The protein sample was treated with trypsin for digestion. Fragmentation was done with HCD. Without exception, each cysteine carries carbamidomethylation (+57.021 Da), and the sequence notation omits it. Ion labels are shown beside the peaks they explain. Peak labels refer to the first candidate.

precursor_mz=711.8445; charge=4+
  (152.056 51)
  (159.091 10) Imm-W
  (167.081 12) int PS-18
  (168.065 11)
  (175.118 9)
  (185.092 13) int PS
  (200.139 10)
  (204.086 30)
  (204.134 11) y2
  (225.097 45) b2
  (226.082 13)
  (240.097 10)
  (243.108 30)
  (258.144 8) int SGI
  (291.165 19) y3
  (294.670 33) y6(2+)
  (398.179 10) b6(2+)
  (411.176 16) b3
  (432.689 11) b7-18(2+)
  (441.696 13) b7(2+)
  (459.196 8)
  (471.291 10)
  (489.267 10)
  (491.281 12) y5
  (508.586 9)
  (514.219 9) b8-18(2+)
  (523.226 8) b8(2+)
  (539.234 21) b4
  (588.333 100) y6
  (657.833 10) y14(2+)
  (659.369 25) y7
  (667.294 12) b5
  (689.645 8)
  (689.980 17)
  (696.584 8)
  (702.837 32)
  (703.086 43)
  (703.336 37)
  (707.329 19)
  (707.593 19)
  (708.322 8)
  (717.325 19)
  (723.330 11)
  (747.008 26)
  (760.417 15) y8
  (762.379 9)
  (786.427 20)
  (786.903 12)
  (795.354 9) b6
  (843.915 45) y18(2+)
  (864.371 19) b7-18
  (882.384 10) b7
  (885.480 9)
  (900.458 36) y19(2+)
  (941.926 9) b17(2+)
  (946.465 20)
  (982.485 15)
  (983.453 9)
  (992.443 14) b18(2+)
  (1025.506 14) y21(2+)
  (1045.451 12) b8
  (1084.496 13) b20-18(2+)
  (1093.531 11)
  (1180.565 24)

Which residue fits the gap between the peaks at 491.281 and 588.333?
The distance between the peaks is 97.052, which fits the residue mass of proline (P), 97.053.

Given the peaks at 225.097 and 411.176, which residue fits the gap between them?
Observed difference: 186.079. Matching residue: tryptophan (W). Residue mass: 186.079.

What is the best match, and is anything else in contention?
SHWQQQSYLDSGIHSGATTTAPSLSGK
Posterior probability: 0.99
Other candidates: none